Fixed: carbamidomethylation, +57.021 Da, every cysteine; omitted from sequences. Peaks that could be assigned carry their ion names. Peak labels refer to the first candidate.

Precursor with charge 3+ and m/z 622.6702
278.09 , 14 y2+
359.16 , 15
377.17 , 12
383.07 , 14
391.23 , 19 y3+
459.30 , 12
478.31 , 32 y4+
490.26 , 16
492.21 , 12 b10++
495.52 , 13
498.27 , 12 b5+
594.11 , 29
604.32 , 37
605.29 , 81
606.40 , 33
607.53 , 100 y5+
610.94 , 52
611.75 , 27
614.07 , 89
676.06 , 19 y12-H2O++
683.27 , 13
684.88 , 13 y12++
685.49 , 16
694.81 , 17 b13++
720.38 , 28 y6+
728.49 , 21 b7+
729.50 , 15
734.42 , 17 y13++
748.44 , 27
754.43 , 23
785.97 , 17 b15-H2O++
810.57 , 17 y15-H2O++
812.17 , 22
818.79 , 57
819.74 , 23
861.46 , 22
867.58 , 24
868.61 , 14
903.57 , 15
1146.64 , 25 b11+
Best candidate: LDGLVETPTGYIESLPR(+6) (99%)
Chemical formula: C77[13C]6H134N20O28 | Calculated monoisotopic mass: 1864.9878 Da | Error: +0.5 ppm | Bonds covered: 9 of 16 | From protein: Nucleosome assembly protein 1-like 1 (NAP1L1, P55209) | Protein positions: 56-72 | Organism: Homo sapiens | Precursor neutral mass: 1864.989 Da | Residues whose order the peaks leave open: L1-L4, E6-T7, P8-G10, P16-R17

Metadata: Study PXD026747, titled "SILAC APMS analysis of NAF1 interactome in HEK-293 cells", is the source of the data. Derived from Homo sapiens. Sample conditions: strain: Flp-In T-REx 293; material: cells; time: 3 h induction. Digestion: trypsin. MS instrument: LTQ Orbitrap Elite. Fragment tolerance: 0.5 m/z.